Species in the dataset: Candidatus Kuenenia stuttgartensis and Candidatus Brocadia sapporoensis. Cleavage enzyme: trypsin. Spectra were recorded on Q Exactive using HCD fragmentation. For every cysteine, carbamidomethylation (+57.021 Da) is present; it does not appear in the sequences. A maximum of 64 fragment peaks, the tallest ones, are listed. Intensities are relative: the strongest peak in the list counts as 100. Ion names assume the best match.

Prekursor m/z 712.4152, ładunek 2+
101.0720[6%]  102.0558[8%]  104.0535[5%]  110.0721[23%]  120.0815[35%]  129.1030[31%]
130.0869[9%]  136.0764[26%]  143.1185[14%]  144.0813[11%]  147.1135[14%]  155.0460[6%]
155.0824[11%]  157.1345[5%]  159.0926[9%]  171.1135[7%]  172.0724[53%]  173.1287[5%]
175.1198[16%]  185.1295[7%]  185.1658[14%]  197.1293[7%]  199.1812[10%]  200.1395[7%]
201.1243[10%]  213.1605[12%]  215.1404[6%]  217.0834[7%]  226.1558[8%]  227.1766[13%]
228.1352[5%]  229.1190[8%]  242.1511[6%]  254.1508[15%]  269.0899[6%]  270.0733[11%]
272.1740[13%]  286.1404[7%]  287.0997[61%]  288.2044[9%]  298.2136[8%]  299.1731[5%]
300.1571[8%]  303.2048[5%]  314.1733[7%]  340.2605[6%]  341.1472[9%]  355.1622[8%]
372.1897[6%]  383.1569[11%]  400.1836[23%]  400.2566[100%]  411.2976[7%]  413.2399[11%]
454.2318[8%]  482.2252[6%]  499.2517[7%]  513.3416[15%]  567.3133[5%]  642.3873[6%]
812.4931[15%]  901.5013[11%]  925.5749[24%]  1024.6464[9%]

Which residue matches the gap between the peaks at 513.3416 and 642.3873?
Gap 129.0457: glutamate (E), residue mass 129.0426.

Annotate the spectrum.
ion	m/z
y1	147.11
y3	303.20
y4	400.26
y5	513.34
y6	642.39
y8	812.49
y9	925.57
y10	1024.65
b2	172.07
b3	287.10
b4	400.18
b5	499.25
y1-H2O	129.10
y1-NH3	130.09
b2-NH3	155.05
b3-H2O	269.09
b3-NH3	270.07
b4-NH3	383.16
b5-NH3	482.23
a4	372.19
internal VA-CO	143.12
internal PG	155.08
internal VA	171.11
internal LV-CO	185.17
internal DL-CO	201.12
internal LV	213.16
internal DL	229.12
internal PGV	254.15
internal GDL	286.14
internal VAE	300.16
internal AEL	314.17
internal LVAE	413.24
Imm-E	102.06

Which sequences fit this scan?
NGDLVLVAELPGVK
Conf.: very strong
Lower-ranked matches: none found

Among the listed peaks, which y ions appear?
y1, y3, y4, y5, y6, y8, y9 and y10.

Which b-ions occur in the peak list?
b2, b3, b4 and b5.

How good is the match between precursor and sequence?
m/z (calc) = 712.4114; error = +5.3 ppm.